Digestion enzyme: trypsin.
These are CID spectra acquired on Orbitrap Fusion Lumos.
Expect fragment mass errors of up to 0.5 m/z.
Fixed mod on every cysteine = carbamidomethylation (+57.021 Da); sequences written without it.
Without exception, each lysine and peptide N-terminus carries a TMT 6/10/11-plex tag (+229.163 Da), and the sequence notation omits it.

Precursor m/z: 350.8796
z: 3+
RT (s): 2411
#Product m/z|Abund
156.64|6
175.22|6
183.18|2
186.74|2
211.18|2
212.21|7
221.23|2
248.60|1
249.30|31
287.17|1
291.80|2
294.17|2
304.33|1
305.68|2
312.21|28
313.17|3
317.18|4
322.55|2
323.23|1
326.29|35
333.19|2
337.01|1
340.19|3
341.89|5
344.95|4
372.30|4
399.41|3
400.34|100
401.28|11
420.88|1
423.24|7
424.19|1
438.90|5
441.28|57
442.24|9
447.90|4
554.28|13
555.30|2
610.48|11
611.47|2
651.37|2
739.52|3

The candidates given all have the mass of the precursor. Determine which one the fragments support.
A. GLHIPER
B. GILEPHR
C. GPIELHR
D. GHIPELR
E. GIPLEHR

Final answer: E, GIPLEHR.

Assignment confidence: 99%
Identified fragments: b2 (400.34); y3 (441.28); y5^2 (326.29); b3^2 (249.30); y2 (312.21); y4 (554.28); b2+i (401.28); b4 (610.48); y3+i (442.24); y3-H2O (423.24); y2^2 (156.64); y1 (175.22); b6^2 (438.90); a2 (372.30); b5 (739.52); y4+i (555.30); y2-H2O (294.17); y3^2 (221.23); b4+i (611.47); y5 (651.37); y3-H2O+i (424.19)